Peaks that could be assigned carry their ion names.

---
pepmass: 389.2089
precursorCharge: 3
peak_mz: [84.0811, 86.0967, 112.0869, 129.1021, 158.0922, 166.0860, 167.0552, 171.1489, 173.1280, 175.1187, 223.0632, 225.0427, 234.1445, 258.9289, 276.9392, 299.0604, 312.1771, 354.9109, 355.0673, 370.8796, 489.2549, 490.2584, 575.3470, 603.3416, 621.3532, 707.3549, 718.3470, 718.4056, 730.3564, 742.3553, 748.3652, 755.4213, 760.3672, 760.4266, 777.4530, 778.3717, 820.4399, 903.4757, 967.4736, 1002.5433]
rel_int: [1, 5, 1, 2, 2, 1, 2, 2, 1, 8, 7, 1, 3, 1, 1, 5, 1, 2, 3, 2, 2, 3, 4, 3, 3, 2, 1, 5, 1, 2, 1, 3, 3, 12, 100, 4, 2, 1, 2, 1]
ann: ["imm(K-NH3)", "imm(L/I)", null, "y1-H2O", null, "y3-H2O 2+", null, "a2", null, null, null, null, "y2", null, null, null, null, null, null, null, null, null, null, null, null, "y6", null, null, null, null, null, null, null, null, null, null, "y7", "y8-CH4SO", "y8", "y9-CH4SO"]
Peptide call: VVM(ox)LTEKDSK (confidence 0.90)
Modified residues: oxidation on M3 | Formula: C49H88N12O18S | Calculated mass: 1164.6060 Da | Precursor error: -1.0 ppm | Source protein: Putative PQQ dependent glucose 1-dehydrogenase (NVIE_023630, A0A060HMB7) | Protein positions: 142-151 | Protein's organism: Nitrososphaera viennensis | Precursor neutral mass: 1164.605 Da | Order not fixed by the main ion series: T5-D8, S9-K10

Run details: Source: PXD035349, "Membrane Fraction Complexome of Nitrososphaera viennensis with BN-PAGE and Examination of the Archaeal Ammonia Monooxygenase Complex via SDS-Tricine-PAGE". Species of origin: Nitrososphaera viennensis EN76. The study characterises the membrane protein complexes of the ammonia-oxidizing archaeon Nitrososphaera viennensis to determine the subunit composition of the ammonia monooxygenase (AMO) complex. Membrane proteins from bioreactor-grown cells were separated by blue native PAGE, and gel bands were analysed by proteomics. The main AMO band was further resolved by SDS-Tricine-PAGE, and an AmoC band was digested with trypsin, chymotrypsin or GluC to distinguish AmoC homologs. Recorded for this sample: strain: EN76; material: membrane fraction; medium: freshwater medium with ammonium chloride and pyruvate; setting: continuous bioreactor culture; extract: n-dodecyl-beta-D-maltoside solubilised membrane proteins, gel bands. Digestion of the proteins employed trypsin. Note that the instrument was Q Exactive HF. The software merged each recognised isotope cluster into one peak at charge 1.